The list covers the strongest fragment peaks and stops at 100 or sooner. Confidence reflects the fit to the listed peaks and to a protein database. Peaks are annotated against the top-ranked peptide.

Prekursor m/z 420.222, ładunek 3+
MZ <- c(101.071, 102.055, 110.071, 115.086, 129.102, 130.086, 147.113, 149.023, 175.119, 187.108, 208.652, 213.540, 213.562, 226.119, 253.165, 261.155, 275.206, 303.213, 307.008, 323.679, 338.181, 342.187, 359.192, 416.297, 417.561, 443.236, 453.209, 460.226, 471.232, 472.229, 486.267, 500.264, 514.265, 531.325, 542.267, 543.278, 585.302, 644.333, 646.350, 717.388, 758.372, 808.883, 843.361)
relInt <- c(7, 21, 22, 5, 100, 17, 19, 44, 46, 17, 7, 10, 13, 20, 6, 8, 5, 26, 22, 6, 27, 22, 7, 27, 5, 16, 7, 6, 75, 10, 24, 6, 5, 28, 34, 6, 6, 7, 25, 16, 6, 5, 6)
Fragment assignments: y1 +R = 175.12; y2 +K = 303.21; y3 +I = 416.30; y3(2+) = 208.65; y4 +D = 531.33; y5 +D = 646.35; y5(2+) = 323.68; y6 +A = 717.39; b3 +RAN = 342.19; b4 +E = 471.23; b5 +A = 542.27; b8 +ADD = 843.36; a4 = 443.24; immonium E = 102.06
Call: RANEAADDIKR
Confidence: very high, 99%
Modifications: none
Molecular formula: C50H87N19O19
Calculated monoisotopic mass: 1257.6426 Da
Backbone bonds with an ion: 8 of 10
Protein: Uncharacterized protein (DPMN_097596, A0A9D4LBE4)
Taxon: Dreissena polymorpha
Neutral mass: 1257.644 Da
Order not fixed by the main ion series: R1-N3

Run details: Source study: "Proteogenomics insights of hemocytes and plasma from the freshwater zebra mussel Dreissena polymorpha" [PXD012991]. Sample: Dreissena polymorpha. The enzyme used for digestion was trypsin. Data were collected on Q Exactive.